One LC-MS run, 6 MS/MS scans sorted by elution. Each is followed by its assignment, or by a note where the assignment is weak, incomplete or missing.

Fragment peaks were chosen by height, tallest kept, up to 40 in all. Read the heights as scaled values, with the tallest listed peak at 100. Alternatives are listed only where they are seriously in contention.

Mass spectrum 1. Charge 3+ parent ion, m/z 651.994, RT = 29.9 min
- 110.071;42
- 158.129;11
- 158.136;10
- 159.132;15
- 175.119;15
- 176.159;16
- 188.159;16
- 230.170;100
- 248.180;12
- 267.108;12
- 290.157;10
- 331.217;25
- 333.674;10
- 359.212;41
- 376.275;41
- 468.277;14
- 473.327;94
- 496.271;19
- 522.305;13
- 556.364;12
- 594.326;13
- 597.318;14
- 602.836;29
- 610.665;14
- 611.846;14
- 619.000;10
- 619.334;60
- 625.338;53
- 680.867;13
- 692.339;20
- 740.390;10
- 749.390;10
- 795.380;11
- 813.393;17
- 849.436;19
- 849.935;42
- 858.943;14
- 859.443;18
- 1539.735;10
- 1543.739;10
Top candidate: (+229.16)-EHTSETTERT(+79.97)PK(+229.16) (90%) or (+229.16)-EHTSETT(+79.97)ERTPK(+229.16) (5%)
Measured neutral mass: 1952.960 Da
Peak assignments for the first candidate:
- 110.071;42 imm. H
- 158.129;11 none
- 158.136;10 none
- 159.132;15 none
- 175.119;15 none
- 176.159;16 none
- 188.159;16 none
- 230.170;100 cleaved tag
- 248.180;12 none
- 267.108;12 none
- 290.157;10 b3-H2O++
- 331.217;25 a1+
- 333.674;10 b4-H2O++
- 359.212;41 b1+
- 376.275;41 y1+
- 468.277;14 a2+
- 473.327;94 y2+
- 496.271;19 b2+
- 522.305;13 y7-H3PO4++
- 556.364;12 y3-H3PO4+
- 594.326;13 none
- 597.318;14 b3+
- 602.836;29 none
- 610.665;14 none
- 611.846;14 none
- 619.000;10 none
- 619.334;60 precursor-H3PO4+++
- 625.338;53 none
- 680.867;13 y10-H3PO4++
- 692.339;20 b10-H3PO4++
- 740.390;10 none
- 749.390;10 y11-H3PO4++
- 795.380;11 b5-H2O+
- 813.393;17 b5+
- 849.436;19 none
- 849.935;42 none
- 858.943;14 none
- 859.443;18 none
- 1539.735;10 none
- 1543.739;10 none

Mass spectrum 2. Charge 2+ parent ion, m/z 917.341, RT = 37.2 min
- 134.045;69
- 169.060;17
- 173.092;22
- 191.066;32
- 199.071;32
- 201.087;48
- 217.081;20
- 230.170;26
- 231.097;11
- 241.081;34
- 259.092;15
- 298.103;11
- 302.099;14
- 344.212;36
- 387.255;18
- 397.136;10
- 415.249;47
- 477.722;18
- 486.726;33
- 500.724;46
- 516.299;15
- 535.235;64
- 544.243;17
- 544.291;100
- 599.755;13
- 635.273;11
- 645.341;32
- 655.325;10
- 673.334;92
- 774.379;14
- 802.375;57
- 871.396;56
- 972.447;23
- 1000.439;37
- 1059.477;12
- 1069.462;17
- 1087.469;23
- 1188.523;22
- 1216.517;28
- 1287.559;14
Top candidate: (+229.16)-NAEEES(+79.97)ESEAEEGD (99%)
Measured neutral mass: 1832.667 Da
Peak assignments:
- 134.045;69 y1+
- 169.060;17 none
- 173.092;22 internal AE-CO
- 191.066;32 y2+
- 199.071;32 internal ES-H2O
- 201.087;48 internal AE
- 217.081;20 internal ES
- 230.170;26 cleaved tag
- 231.097;11 internal EE-CO
- 241.081;34 internal EE-H2O
- 259.092;15 internal EE
- 298.103;11 none
- 302.099;14 y3-H2O+
- 344.212;36 b1+
- 387.255;18 a2+
- 397.136;10 none
- 415.249;47 b2+
- 477.722;18 none
- 486.726;33 none
- 500.724;46 none
- 516.299;15 a3+
- 535.235;64 none
- 544.243;17 none
- 544.291;100 b3+
- 599.755;13 none
- 635.273;11 none
- 645.341;32 a4+
- 655.325;10 b4-H2O+
- 673.334;92 b4+
- 774.379;14 a5+
- 802.375;57 b5+
- 871.396;56 b6-H3PO4+
- 972.447;23 none
- 1000.439;37 b7-H3PO4+
- 1059.477;12 none
- 1069.462;17 none
- 1087.469;23 b8-H3PO4+
- 1188.523;22 none
- 1216.517;28 b9-H3PO4+
- 1287.559;14 b10-H3PO4+

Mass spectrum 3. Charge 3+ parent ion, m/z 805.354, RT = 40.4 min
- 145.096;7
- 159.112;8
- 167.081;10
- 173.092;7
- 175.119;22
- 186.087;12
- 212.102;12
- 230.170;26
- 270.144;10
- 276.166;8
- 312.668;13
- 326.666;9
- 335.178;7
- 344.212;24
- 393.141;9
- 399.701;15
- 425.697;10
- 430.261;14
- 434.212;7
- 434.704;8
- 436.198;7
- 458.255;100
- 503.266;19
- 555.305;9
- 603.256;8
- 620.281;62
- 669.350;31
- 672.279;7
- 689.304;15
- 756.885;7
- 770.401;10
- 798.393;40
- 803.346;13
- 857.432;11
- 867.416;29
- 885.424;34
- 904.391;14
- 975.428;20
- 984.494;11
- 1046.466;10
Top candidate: (+229.16)-NNPNESVTANAATNS(+79.97)PSC(+57.02)TR (90%)
Measured neutral mass: 2413.040 Da
Peak assignments:
- 145.096;7 internal TA-CO
- 159.112;8 none
- 167.081;10 none
- 173.092;7 internal TA
- 175.119;22 y1+
- 186.087;12 internal AN
- 212.102;12 internal NP
- 230.170;26 cleaved tag
- 270.144;10 none
- 276.166;8 y2+
- 312.668;13 none
- 326.666;9 none
- 335.178;7 none
- 344.212;24 b1+
- 393.141;9 none
- 399.701;15 none
- 425.697;10 none
- 430.261;14 a2+
- 434.212;7 none
- 434.704;8 none
- 436.198;7 y3+
- 458.255;100 b2+
- 503.266;19 none
- 555.305;9 b3+
- 603.256;8 y5-NH3+
- 620.281;62 y5+
- 669.350;31 b4+
- 672.279;7 none
- 689.304;15 y6-H3PO4+
- 756.885;7 none
- 770.401;10 a5+
- 798.393;40 b5+
- 803.346;13 y7-H3PO4+
- 857.432;11 a6+
- 867.416;29 b6-H2O+
- 885.424;34 b6+
- 904.391;14 y8-H3PO4+
- 975.428;20 y9-H3PO4+
- 984.494;11 b7+
- 1046.466;10 y10-H3PO4+

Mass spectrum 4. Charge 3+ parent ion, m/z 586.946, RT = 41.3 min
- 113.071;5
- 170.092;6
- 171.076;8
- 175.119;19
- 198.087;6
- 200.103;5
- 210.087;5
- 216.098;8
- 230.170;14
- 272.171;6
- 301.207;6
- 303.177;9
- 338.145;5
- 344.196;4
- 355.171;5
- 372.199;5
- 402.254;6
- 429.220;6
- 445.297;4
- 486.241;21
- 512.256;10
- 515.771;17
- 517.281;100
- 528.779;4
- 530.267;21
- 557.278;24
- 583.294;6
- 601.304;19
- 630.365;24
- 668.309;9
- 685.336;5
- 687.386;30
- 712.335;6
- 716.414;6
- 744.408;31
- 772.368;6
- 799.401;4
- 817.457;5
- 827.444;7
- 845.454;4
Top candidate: (+229.16)-ATDLGGTSQAGTS(+79.97)QR (90%) or (+229.16)-ATDLGGTSQAGT(+79.97)SQR (10%)
Measured neutral mass: 1757.816 Da
Peak assignments for the first candidate:
- 113.071;5 none
- 170.092;6 none
- 171.076;8 none
- 175.119;19 y1+
- 198.087;6 internal SQ-H2O
- 200.103;5 internal QA
- 210.087;5 none
- 216.098;8 internal SQ
- 230.170;14 cleaved tag
- 272.171;6 none
- 301.207;6 b1+
- 303.177;9 y2+
- 338.145;5 none
- 344.196;4 none
- 355.171;5 none
- 372.199;5 y3-H3PO4+
- 402.254;6 b2+
- 429.220;6 none
- 445.297;4 none
- 486.241;21 none
- 512.256;10 none
- 515.771;17 none
- 517.281;100 b3+
- 528.779;4 none
- 530.267;21 y5-H3PO4+
- 557.278;24 none
- 583.294;6 none
- 601.304;19 y6-H3PO4+
- 630.365;24 b4+
- 668.309;9 none
- 685.336;5 none
- 687.386;30 b5+
- 712.335;6 none
- 716.414;6 a6+
- 744.408;31 b6+
- 772.368;6 none
- 799.401;4 none
- 817.457;5 a7+
- 827.444;7 b7-H2O+
- 845.454;4 b7+

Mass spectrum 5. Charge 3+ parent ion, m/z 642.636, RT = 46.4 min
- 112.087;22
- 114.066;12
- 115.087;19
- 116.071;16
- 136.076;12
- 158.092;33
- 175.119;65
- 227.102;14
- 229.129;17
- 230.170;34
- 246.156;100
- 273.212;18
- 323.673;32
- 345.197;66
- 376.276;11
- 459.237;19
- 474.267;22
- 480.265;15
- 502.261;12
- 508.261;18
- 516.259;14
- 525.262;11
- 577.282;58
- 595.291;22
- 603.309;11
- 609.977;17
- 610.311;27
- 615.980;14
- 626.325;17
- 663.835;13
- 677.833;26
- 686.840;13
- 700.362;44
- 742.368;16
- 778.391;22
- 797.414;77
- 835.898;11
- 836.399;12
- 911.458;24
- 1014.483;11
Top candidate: (+229.16)-DYS(+79.97)PSRNPPEVEAR (90%) or (+229.16)-DYSPS(+79.97)RNPPEVEAR (10%)
Measured neutral mass: 1924.886 Da
Peak assignments for the first candidate:
- 112.087;22 imm. R-NH3
- 114.066;12 none
- 115.087;19 none
- 116.071;16 none
- 136.076;12 imm. Y
- 158.092;33 y1-NH3+
- 175.119;65 y1+
- 227.102;14 internal PE
- 229.129;17 y2-NH3+
- 230.170;34 cleaved tag
- 246.156;100 y2+
- 273.212;18 none
- 323.673;32 none
- 345.197;66 b1+
- 376.276;11 none
- 459.237;19 b6-H3PO4++
- 474.267;22 y4+
- 480.265;15 a2+
- 502.261;12 none
- 508.261;18 b2+
- 516.259;14 b7-H3PO4++
- 525.262;11 none
- 577.282;58 b3-H3PO4+
- 595.291;22 none
- 603.309;11 y5+
- 609.977;17 precursor-H3PO4+++
- 610.311;27 precursor-H3PO4+++ iso1
- 615.980;14 none
- 626.325;17 y11++
- 663.835;13 none
- 677.833;26 b10-H3PO4++
- 686.840;13 none
- 700.362;44 y6+
- 742.368;16 y13-H3PO4++
- 778.391;22 none
- 797.414;77 y7+
- 835.898;11 none
- 836.399;12 none
- 911.458;24 y8+
- 1014.483;11 none

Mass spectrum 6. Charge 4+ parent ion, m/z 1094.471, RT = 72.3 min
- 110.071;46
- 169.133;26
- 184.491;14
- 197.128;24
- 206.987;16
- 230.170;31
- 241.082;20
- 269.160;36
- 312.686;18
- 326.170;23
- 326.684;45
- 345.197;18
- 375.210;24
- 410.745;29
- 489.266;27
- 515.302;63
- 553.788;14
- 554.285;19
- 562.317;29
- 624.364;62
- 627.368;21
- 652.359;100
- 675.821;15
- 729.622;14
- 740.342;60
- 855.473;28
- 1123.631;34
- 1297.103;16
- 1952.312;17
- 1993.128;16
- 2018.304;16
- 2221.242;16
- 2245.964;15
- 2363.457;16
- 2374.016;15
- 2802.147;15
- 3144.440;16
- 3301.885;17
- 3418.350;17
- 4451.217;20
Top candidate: (+229.16)-DLGHPVEEEDELESGDQEDEDDES(+79.97)EDPGK(+229.16)DLDHI (45%) or (+229.16)-DLGHPVEEEDELES(+79.97)GDQEDEDDESEDPGK(+229.16)DLDHI (45%)
Measured neutral mass: 4373.855 Da
Peak assignments for the first candidate:
- 110.071;46 imm. H
- 169.133;26 internal PV-CO
- 184.491;14 none
- 197.128;24 internal PV
- 206.987;16 none
- 230.170;31 cleaved tag
- 241.082;20 none
- 269.160;36 y2+
- 312.686;18 none
- 326.170;23 internal PVE
- 326.684;45 b4++
- 345.197;18 b1+
- 375.210;24 b5++
- 410.745;29 none
- 489.266;27 b7++
- 515.302;63 b3+
- 553.788;14 b8++
- 554.285;19 b8++ iso1
- 562.317;29 y8++
- 624.364;62 a4+
- 627.368;21 internal DPGK(+229.16)
- 652.359;100 b4+
- 675.821;15 b10++
- 729.622;14 none
- 740.342;60 b11++
- 855.473;28 internal PGK(+229.16)DLD
- 1123.631;34 y8+
- 1297.103;16 none
- 1952.312;17 none
- 1993.128;16 none
- 2018.304;16 none
- 2221.242;16 none
- 2245.964;15 none
- 2363.457;16 none
- 2374.016;15 none
- 2802.147;15 none
- 3144.440;16 none
- 3301.885;17 none
- 3418.350;17 none
- 4451.217;20 none

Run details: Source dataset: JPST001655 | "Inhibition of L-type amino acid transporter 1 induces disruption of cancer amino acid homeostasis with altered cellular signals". This one is from Homo sapiens. Conditions of this sample: material: biliary tract cancer cells; strain: KKU-100; time: 30 min; extract: Fe(III)-IMAC phosphopeptide enrichment. Proteolysis was carried out with trypsin. Acquisition was done on Q Exactive.